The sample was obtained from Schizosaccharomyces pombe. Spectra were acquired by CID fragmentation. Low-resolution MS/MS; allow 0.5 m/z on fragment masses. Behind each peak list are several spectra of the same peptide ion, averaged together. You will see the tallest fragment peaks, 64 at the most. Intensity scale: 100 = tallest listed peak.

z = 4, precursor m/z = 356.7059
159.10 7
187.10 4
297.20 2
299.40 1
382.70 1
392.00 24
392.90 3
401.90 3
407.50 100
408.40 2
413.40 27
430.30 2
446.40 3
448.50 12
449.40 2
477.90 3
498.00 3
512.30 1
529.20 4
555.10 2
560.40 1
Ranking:
1. SVENVIAHLRGTK (confidence 99%)
PTMs: none
Monoisotopic mass: 1422.7943 Da
Intensity explained: 90%
From protein: Pyridoxal reductase (plr1, O14295)
Species: Schizosaccharomyces pombe
Labelled peaks: 392.00 -> y7(2+); 448.50 -> y8(2+); 498.00 -> y9(2+); 555.10 -> y10(2+); 413.40 -> y11(3+); 446.40 -> y12(3+); 187.10 -> b2; 529.20 -> b5; 407.50 -> y11-H2O(3+); 159.10 -> a2